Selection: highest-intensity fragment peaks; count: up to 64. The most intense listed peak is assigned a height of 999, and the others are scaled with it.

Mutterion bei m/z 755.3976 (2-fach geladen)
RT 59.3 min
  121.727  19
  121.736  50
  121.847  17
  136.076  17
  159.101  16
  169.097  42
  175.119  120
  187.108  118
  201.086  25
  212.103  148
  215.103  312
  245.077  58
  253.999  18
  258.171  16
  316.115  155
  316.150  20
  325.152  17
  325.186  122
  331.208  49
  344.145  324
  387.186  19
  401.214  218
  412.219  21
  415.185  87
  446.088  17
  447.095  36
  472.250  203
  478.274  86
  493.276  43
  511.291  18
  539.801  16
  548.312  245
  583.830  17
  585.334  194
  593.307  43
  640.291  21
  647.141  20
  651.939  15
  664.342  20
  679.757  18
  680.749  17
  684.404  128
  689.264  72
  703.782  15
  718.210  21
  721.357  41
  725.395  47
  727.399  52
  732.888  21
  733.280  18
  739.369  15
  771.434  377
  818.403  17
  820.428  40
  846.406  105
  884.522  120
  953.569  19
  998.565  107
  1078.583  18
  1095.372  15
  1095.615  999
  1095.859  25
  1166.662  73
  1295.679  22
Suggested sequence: VDEAPNLSVLAPER [99%]
Calculated mass: 1508.7835 Da
Precursor error: -1.9 ppm
Bonds covered: 11 of 13
Protein: ATPases involved in chromosome partitioning-like protein (Pden_0845, A1B0B3)
Species: Paracoccus denitrificans
Observed mass: 1508.781 Da
Order not fixed by the main ion series: V1-D2, P12-E13
Peak labels:
  121.727  19 "?"
  121.736  50 "?"
  121.847  17 "?"
  136.076  17 "?"
  159.101  16 "?"
  169.097  42 "AP internal"
  175.119  120 "y1"
  187.108  118 "a2"
  201.086  25 "EA internal"
  212.103  148 "PN internal"
  215.103  312 "b2"
  245.077  58 "DE internal"
  253.999  18 "?"
  258.171  16 "?"
  316.115  155 "DEA internal"
  316.150  20 "a3"
  325.152  17 "?"
  325.186  122 "PNL internal"
  331.208  49 "?"
  344.145  324 "b3"
  387.186  19 "a4"
  401.214  218 "y3"
  412.219  21 "PNLS internal"
  415.185  87 "b4"
  446.088  17 "?"
  447.095  36 "?"
  472.250  203 "y4"
  478.274  86 "?"
  493.276  43 "?"
  511.291  18 "PNLSV internal"
  539.801  16 "y10-NH3 2+"
  548.312  245 "y10 2+"
  583.830  17 "y11 2+"
  585.334  194 "y5"
  593.307  43 "?"
  640.291  21 "?"
  647.141  20 "?"
  651.939  15 "?"
  664.342  20 "?"
  679.757  18 "?"
  680.749  17 "?"
  684.404  128 "y6"
  689.264  72 "?"
  703.782  15 "?"
  718.210  21 "?"
  721.357  41 "b7-H2O"
  725.395  47 "?"
  727.399  52 "?"
  732.888  21 "?"
  733.280  18 "?"
  739.369  15 "b7"
  771.434  377 "y7"
  818.403  17 "?"
  820.428  40 "?"
  846.406  105 "?"
  884.522  120 "y8"
  953.569  19 "?"
  998.565  107 "y9"
  1078.583  18 "y10-NH3"
  1095.372  15 "?"
  1095.615  999 "y10"
  1095.859  25 "?"
  1166.662  73 "y11"
  1295.679  22 "?"

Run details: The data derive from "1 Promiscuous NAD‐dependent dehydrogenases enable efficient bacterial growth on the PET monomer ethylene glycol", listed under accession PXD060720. Organism of origin: Paracoccus denitrificans SD1. Recorded for this sample: material: cells. The protein sample was treated with trypsin for digestion. Acquisition: HCD on Orbitrap Exploris 480.